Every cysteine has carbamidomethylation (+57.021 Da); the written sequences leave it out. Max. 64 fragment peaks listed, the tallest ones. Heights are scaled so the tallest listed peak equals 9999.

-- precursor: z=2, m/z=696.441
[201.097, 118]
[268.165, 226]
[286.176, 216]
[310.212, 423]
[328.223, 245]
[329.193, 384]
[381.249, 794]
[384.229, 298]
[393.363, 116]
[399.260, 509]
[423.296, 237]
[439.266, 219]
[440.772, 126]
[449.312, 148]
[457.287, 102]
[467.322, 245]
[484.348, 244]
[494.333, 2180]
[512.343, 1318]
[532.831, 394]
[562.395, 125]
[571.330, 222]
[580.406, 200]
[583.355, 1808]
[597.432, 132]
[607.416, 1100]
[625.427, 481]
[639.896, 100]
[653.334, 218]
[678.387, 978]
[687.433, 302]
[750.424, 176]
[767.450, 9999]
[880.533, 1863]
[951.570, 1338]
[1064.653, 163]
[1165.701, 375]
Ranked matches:
1. LITLAIPVNKPGR | 99%
Monoisotopic mass: 1390.8660 Da
Cleavages seen: 9 of 12
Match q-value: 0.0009
Order not fixed by the main ion series: P7-V8, P11-R13
Labelled peaks: 268.17 = internal TLA-18 | 286.18 = internal TLA | 310.21 = b(3)-18 | 328.22 = b(3) | 329.19 = y(3) | 381.25 = internal AIPV | 384.23 = y(7)(2+) | 399.26 = internal ITLA | 423.30 = b(4)-18 | 439.27 = internal PVNK | 440.77 = y(8)(2+) | 457.29 = y(4) | 484.35 = a(5) | 494.33 = b(5)-18 | 512.34 = b(5) | 532.83 = y(10)(2+) | 571.33 = y(5) | 583.36 = y(11)(2+) | 597.43 = a(6) | 607.42 = b(6)-18 | 625.43 = b(6) | 639.90 = y(12)(2+) | 687.43 = precursor-18(2+) | 750.42 = y(7)-17 | 767.45 = y(7) | 880.53 = y(8) | 951.57 = y(9) | 1064.65 = y(10) | 1165.70 = y(11)

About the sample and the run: The proteins underwent trypsin digestion. Precursors were fragmented using CID; instrument: LTQ Orbitrap.